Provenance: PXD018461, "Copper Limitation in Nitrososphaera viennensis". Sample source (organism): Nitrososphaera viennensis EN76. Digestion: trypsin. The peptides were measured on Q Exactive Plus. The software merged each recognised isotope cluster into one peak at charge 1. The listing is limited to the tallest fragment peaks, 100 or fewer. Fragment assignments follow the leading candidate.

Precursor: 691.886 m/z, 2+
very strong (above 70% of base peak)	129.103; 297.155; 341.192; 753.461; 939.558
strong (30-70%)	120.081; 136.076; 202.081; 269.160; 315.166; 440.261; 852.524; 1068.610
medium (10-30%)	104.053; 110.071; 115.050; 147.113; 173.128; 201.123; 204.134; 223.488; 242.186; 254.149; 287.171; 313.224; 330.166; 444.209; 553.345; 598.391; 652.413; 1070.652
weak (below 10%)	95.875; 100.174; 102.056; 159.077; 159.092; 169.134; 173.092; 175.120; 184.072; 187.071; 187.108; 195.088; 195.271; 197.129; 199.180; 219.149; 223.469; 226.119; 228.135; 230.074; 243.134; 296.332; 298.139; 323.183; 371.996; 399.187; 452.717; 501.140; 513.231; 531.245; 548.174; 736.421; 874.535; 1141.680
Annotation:
  147.113 y1
  204.134 y2
  341.192 y3
  440.261 y4
  553.345 y5
  652.413 y6
  753.461 y7
  852.524 y8
  939.558 y9
  1068.610 y10
  115.050 b1
  202.081 b2
  315.166 b3
  444.209 b4
  531.245 b5
  129.103 y1-H2O
  187.108 y2-NH3
  323.183 y3-H2O
  184.072 b2-H2O
  297.155 b3-H2O
  513.231 b5-H2O
  287.171 a3
  173.128 int SL-CO
  195.088 int HG
  201.123 int SL
  243.134 int LE
  330.166 int SLE
  102.056 imm. E
  110.071 imm. H
Leading candidate: [+43.0058]-ASLESVTVIVHGK, very likely, 90%
Monoisotopic mass: 1381.7565 Da | Explained intensity: 72% | Bonds covered: 12 of 12 | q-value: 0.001 | Order not fixed by the main ion series: none